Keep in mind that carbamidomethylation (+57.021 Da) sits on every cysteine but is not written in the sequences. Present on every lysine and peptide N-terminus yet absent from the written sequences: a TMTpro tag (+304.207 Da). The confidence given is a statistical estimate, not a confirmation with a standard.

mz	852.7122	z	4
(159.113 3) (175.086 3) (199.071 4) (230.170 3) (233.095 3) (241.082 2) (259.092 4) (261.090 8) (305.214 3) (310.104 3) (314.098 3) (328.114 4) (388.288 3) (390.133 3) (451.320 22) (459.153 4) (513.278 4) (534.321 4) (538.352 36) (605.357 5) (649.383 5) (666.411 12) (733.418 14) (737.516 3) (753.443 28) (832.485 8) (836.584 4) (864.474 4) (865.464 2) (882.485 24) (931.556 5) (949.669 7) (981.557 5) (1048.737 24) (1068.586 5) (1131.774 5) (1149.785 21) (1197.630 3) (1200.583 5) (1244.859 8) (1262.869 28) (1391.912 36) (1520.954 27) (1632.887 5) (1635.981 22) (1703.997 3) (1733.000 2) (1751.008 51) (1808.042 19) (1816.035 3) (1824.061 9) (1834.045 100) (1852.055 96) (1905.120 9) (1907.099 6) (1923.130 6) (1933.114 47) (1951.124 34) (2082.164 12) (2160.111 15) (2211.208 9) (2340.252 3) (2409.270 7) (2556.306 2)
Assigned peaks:
int. ME-CO	233.095
int. EE-H2O	241.082
int. EE	259.092
int. ME	261.090
whole tag	305.214
int. MEE	390.133
y1+	451.320
y2+	538.352
y3-NH3+	649.383
y3+	666.411
b1+	737.516
y4+	753.443
b2+	836.584
y5-H2O+	864.474
y5-NH3+	865.464
y5+	882.485
b3+	949.669
y6+	981.557
b4+	1048.737
y7+	1068.586
b5-H2O+	1131.774
b5+	1149.785
y8+	1197.630
b6-H2O+	1244.859
b6+	1262.869
b7+	1391.912
b8+	1520.954
b9+	1635.981
b10-H2O+	1733.000
b10+	1751.008
a11+	1824.061
b11-H2O+	1834.045
b11+	1852.055
a12+	1923.130
b12-H2O+	1933.114
b12+	1951.124
b13+	2082.164
b14+	2211.208
b15+	2340.252
b16-H2O+	2409.270
Best candidate: KVLVTIEEDDTVMEESVESQSK
How sure: 99%
Alternative assignments: none
Mods: only the fixed ones
Error: -0.4 ppm
Bonds covered: 21 of 21
Organism: Rattus norvegicus
Residues the ladder does not order: none

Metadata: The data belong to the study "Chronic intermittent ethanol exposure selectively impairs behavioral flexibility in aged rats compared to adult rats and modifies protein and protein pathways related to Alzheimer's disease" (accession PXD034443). The material is from Rattus norvegicus. The sample: material: hippocampus; time: aged (70 weeks old at start); tmt mix: ethanol gavage and water gavage rats; fraction: 23. The peptides come from proteins digested with trypsin. Data were collected on Q Exactive HF.